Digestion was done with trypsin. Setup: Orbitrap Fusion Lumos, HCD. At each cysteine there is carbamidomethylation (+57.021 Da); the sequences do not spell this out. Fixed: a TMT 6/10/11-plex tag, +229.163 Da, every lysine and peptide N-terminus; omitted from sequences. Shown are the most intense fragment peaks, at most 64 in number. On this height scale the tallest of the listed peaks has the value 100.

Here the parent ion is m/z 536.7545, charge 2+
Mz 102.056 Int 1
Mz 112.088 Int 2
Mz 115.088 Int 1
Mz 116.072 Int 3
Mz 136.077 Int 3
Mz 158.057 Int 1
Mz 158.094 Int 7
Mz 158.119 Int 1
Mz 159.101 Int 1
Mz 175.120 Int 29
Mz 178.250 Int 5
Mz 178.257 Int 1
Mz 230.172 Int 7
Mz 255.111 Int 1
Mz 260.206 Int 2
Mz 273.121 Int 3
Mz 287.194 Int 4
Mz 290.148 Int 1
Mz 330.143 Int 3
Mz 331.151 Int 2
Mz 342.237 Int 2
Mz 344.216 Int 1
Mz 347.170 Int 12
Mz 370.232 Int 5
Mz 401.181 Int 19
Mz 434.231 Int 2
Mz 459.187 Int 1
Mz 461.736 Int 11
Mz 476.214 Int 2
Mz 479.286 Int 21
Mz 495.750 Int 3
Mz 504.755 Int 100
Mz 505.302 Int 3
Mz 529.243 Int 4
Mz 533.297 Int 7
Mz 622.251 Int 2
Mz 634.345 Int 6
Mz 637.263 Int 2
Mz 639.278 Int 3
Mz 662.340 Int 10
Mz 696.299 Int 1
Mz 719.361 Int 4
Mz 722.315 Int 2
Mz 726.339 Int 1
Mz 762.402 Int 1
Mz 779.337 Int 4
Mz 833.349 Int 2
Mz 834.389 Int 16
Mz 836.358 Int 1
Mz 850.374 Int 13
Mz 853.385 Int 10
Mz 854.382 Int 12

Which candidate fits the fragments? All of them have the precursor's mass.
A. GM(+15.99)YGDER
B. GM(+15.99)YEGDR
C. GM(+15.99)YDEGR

Selected: B, GM(+15.99)YEGDR. How many b and y ions does each candidate match? 5 for A, 8 for B and 5 for C.

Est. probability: 99%
Fragment matches: 175.12 y1 | 290.15 y2 | 347.17 y3 | 476.21 y4 | 639.28 y5 | 287.19 b1 | 434.23 b2 | 726.34 b4 | 158.09 y1-NH3 | 273.12 y2-NH3 | 330.14 y3-NH3 | 459.19 y4-NH3 | 622.25 y5-NH3 | 722.32 y6-CH4SO | 370.23 b2-CH4SO | 533.30 b3-CH4SO | 662.34 b4-CH4SO | 719.36 b5-CH4SO | 834.39 b6-CH4SO | 504.76 prec-CH4SO(2+) | 102.06 immonium E | 112.09 immonium R-NH3 | 136.08 immonium Y | 230.17 intact tag